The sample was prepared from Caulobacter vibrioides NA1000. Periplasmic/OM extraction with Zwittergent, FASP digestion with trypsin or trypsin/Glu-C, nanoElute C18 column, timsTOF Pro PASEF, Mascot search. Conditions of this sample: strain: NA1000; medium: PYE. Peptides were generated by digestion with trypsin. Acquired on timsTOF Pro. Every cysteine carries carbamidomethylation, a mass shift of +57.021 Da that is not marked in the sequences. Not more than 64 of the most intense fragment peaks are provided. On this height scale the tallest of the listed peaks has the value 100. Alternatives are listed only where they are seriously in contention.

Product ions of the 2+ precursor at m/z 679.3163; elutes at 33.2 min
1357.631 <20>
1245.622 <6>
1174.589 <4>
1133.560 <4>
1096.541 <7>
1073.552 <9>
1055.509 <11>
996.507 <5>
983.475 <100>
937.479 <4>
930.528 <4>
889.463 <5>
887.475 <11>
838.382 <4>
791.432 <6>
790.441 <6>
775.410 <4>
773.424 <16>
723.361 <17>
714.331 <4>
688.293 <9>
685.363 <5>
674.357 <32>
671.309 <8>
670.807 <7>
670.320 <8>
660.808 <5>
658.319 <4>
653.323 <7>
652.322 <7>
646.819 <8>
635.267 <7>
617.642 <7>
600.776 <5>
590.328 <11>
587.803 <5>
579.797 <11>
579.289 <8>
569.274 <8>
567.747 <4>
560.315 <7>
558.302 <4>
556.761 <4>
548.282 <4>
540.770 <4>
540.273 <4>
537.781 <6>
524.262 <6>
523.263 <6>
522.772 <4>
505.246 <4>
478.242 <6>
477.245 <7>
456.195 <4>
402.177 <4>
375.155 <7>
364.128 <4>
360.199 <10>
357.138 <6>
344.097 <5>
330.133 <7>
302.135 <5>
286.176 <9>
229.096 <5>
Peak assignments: 983.475 = y8 | 723.361 = y6 | 688.293 = b7-H2O | 671.309 = p-NH3^2 13C | 375.155 = b4 | 670.807 = p-NH3^2 | 635.267 = b6 | 652.322 = y5 | 357.138 = b4-H2O | 524.262 = y4 | 556.761 = y9^2
Assignment: SASEPYAQFMAR - 0.90
Mods: none
Molecular formula: C59H88N16O19S
Error: +3.5 ppm
Organism: Caulobacter vibrioides
Order taken from the database: S1-S3, P5-Y6, F9-R12
Further peaks fit a co-eluting peptide: IATWNVNSINAR, charge 2, m/z 679.86; its peaks: 286.176 = b3 | 360.199 = y3 | 560.315 = y5 | 674.357 = y6 | 685.363 = b6 | 773.424 = y7 | 1073.552 = y9 | 1174.589 = y10